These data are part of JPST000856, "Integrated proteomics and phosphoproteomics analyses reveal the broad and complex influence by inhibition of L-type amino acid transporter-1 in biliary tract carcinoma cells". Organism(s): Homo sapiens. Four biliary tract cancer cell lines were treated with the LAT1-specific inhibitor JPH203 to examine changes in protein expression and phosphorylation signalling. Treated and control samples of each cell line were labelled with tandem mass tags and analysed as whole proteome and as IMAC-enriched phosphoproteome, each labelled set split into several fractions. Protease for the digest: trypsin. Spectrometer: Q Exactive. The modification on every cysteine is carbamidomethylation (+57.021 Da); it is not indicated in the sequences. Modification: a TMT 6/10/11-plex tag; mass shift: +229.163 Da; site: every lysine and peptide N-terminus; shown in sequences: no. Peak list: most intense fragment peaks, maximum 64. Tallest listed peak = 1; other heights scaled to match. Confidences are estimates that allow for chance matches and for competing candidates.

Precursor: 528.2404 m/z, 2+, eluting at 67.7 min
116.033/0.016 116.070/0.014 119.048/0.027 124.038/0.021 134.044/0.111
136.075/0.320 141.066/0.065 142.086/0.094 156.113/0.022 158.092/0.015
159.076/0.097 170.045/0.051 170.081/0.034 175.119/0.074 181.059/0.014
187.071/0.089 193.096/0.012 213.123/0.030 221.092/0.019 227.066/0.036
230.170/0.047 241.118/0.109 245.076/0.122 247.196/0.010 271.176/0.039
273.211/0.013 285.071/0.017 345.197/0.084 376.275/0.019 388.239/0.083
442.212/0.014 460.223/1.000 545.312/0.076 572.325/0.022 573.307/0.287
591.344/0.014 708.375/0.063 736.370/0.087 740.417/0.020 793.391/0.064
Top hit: N(+0.98)DIYGED
Conf.: 0.99
Modifications: deamidation on N1; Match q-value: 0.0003; Protein: Rab GDP dissociation inhibitor beta (GDI2, P50395); Protein positions: 439-445; Protein's organism: Homo sapiens; Neutral mass: 1054.466 Da; Stretches of unproven order: none
Assignments: {"b2": 460.223, "imm(Y)": 136.075, "b3": 573.307, "y2-H2O": 245.076, "y1": 134.044, "internal GE-CO": 159.076, "internal GE": 187.071, "b4": 736.370, "b1": 345.197, "a3": 545.312, "b5": 793.391, "a4": 708.375, "tag ion": 230.170, "internal YG": 221.092, "y1-H2O": 116.033, "b2-H2O": 442.212, "internal YG-CO": 193.096}